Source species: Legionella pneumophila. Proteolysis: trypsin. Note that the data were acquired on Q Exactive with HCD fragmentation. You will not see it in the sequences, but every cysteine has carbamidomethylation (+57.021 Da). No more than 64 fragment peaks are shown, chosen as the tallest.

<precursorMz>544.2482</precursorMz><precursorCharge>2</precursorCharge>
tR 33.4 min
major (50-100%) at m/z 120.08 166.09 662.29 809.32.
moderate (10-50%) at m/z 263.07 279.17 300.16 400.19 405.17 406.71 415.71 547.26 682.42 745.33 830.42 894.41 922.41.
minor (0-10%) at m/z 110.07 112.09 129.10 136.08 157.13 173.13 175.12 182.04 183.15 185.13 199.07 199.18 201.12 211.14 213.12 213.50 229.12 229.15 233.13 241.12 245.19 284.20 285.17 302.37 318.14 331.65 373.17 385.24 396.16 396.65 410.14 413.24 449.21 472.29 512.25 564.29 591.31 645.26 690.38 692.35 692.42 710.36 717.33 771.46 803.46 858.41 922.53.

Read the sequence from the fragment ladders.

With a charge of 2+, the precursor at m/z 544.2482 amounts to 1086.482 Da as a neutral molecule.

Beginning at a proton (1.007), read the b ions from the N-terminus:
b2 285.17: +284.16 = a gap, perhaps Q + R
b3 400.19: +115.02 = D
b4 547.26: +147.07 = F
b5 662.29: +115.03 = D
b6 809.32: +147.03 = M(+15.99)
b7 922.41: +113.09 = L/I
Interval from the last b ion to the full peptide (MH+ less H2O): 147.07 = F

That gives <gap 284.16>DFDM[Oxidation]LF; these steps do not settle the rest. L = Leu or Ile.

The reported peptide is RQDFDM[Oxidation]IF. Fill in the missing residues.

RQ accounts for the 284.16 gap (calc. 284.160).
Calculated mass 1086.480 Da; observed 1086.482 Da.

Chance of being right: 0.99
Assignments:
112.09 imm R-17
120.08 imm F
166.09 y1
263.07 DM[Oxidation] internal
279.17 y2
285.17 b2
331.65 b5^2+
396.16 b6-18^2+
396.65 b6-17^2+
400.19 b3
405.17 b6^2+
410.14 FDM[Oxidation] internal
512.25 precursor-64^2+
547.26 b4
645.26 b5-17
662.29 b5
745.33 b6-64
809.32 b6
858.41 b7-64
894.41 a7
922.41 b7